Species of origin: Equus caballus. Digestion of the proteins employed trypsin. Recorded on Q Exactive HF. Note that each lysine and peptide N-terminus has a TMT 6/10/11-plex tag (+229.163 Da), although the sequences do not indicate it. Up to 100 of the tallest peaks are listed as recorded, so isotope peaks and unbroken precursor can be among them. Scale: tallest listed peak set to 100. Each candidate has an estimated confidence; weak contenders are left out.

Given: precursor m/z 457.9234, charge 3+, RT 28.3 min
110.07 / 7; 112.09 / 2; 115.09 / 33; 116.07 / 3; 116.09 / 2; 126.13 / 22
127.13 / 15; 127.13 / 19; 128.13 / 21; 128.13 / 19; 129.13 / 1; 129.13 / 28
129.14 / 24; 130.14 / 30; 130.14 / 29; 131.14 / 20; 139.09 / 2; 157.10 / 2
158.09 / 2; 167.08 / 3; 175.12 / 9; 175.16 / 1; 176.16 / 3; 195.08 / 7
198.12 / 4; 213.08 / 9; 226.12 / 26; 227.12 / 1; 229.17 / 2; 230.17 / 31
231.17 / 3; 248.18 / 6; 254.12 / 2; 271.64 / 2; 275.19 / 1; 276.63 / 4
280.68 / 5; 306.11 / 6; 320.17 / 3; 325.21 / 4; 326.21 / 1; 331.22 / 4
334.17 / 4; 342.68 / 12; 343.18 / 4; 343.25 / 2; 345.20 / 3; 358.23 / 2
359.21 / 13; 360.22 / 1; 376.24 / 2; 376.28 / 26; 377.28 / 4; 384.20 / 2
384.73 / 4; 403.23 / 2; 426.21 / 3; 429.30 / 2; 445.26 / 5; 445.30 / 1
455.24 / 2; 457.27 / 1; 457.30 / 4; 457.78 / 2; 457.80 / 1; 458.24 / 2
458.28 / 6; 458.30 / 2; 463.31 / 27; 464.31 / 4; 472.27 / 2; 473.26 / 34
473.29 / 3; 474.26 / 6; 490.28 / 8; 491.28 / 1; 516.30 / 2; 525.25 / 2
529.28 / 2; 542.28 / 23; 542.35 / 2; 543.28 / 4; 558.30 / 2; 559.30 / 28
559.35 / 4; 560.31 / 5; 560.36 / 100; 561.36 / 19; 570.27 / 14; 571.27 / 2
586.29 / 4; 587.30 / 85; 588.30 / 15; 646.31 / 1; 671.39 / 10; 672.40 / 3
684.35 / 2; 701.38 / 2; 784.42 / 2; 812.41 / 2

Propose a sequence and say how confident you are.
ENNPQPSK
Certainty: near certain

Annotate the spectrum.
y1 at 376.28, y2 at 463.31, y3 at 560.36, y3++ at 280.68, b1 at 359.21, b2 at 473.26, b3 at 587.30, b4 at 684.35, b5 at 812.41, y2-H2O at 445.30, y3-H2O at 542.35, y4-NH3 at 671.39, y5-NH3++ at 384.73, b2-H2O at 455.24, b3-NH3 at 570.27, a1 at 331.22, a2 at 445.26, a3 at 559.30, a5 at 784.42, internal PQ-CO at 198.12, internal PQ at 226.12, tag ion at 230.17, reporter at 126.13, reporter at 127.13, reporter at 127.13, reporter at 128.13, reporter at 128.13, reporter at 129.13, reporter at 129.13, reporter at 129.14, reporter at 130.14, reporter at 130.14, reporter at 131.14, internal PQ iso1 at 227.12, tag ion iso1 at 231.17, b1 iso1 at 360.22, y1 iso1 at 377.28, y2 iso1 at 464.31, b2 iso1 at 474.26, a3 iso1 at 560.31, y3 iso1 at 561.36, b3-NH3 iso1 at 571.27, b3 iso1 at 588.30, y4-NH3 iso1 at 672.40